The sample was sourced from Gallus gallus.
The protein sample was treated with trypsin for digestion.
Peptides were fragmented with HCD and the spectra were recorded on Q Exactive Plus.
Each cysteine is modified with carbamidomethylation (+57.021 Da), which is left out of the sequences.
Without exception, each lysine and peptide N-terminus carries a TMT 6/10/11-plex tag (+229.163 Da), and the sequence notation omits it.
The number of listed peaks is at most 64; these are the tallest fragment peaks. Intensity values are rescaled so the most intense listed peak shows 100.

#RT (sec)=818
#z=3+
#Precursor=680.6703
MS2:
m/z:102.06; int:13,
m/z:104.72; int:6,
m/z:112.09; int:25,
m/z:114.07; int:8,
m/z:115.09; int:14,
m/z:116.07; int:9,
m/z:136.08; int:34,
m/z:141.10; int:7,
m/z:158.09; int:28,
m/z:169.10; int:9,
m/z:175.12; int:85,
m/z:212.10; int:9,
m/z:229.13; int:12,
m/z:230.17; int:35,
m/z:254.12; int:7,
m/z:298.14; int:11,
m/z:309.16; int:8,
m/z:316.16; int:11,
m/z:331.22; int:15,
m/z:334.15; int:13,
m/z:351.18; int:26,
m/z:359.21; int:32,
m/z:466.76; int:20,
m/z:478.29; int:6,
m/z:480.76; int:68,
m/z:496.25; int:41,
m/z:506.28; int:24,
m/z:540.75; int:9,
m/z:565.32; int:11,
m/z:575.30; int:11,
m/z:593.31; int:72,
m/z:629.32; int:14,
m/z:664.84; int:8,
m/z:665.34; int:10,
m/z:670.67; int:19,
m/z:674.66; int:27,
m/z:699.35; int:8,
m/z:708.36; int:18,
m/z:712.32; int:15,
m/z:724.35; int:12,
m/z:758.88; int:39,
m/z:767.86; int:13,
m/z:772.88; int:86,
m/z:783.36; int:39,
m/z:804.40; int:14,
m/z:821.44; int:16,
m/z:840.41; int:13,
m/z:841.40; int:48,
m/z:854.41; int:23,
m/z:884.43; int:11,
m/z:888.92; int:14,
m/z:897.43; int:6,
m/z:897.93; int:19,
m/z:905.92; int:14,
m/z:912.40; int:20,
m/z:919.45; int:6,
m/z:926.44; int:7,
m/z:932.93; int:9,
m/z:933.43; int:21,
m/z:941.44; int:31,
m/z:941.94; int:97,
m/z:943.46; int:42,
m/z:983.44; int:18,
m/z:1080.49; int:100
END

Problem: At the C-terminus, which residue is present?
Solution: Residue: arginine (R).

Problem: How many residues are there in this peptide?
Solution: It contains 16 residues.

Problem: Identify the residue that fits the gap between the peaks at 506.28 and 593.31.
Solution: The gap equals 87.03 and corresponds to serine (S), which has a residue mass of 87.03.

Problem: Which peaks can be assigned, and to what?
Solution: 1080.49 -> y10 | 772.88 -> b12^2 | 175.12 -> y1 | 593.31 -> b3 | 480.76 -> b6^2 | 841.40 -> y15^2 | 496.25 -> y4 | 783.36 -> y7 | 230.17 -> intact tag | 136.08 -> imm Y | 359.21 -> b1 | 158.09 -> y1-NH3 | 674.66 -> p-H2O^3 | 112.09 -> imm R-NH3 | 506.28 -> b2 | 854.41 -> b13^2 | 912.40 -> y8 | 897.93 -> b14^2 | 708.36 -> b11^2 | 983.44 -> y9 | 331.22 -> a1 | 888.92 -> b14-H2O^2 | 629.32 -> b9^2 | 804.40 -> b5 | 767.86 -> y14^2 | 102.06 -> imm E | 229.13 -> y2-NH3 | 724.35 -> y13^2 | 575.30 -> b3-H2O | 565.32 -> a3 | 316.16 -> y3-NH3 | 298.14 -> int PAE | 665.34 -> b10^2 iso1 | 212.10 -> int PN | 169.10 -> int PA | 540.75 -> y10^2 | 699.35 -> b11-H2O^2 | 664.84 -> b10^2 | 141.10 -> int PA-CO | 478.29 -> a2

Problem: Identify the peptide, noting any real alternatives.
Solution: EFSPNRPAEASEYSAR
Match confidence: 99%

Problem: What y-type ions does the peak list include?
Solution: y1, y4, y7, y8, y9, y10, y13, y14 and y15.

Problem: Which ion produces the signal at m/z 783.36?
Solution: It is y7 at m/z 783.36: the last 7 residues (ASEYSAR), charge 1+.